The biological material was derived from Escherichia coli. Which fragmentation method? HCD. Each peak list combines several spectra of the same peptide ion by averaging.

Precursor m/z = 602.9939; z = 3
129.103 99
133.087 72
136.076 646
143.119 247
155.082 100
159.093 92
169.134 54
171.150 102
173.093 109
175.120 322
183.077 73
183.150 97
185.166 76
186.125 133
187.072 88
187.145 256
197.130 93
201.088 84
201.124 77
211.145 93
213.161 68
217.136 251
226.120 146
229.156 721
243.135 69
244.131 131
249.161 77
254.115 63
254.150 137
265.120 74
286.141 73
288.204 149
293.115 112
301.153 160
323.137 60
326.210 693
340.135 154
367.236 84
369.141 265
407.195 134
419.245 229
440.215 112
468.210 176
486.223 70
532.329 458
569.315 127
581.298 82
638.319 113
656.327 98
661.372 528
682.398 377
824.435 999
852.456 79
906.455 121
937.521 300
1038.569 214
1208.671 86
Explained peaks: 136.076 [immonium Y] | 173.093 [a2] | 175.120 [y1] | 183.077 [b2-H2O] | 185.166 [internal VL-CO] | 187.072 [internal AD] | 201.088 [b2] | 213.161 [internal VL] | 243.135 [internal EL] | 244.131 [a3] | 254.115 [b3-H2O] | 265.120 [internal YE-CO] | 286.141 [internal ADV] | 288.204 [y2] | 293.115 [internal YE] | 369.141 [b4-H2O] | 419.245 [y3] | 468.210 [b5-H2O] | 486.223 [b5] | 532.329 [y4] | 581.298 [b6-H2O] | 638.319 [b7-H2O] | 656.327 [b7] | 661.372 [y5] | 824.435 [y6] | 852.456 [b9-H2O] | 937.521 [y7] | 1038.569 [y8] | 1208.671 [y10]
Interpretation: EAADVLGLTLYELMLR
Estimated confidence: secure, 99%
Calculated mass: 1805.9597 Da
Protein: Bifunctional NAD(P)H-hydrate repair enzyme Nnr (nnr, P31806)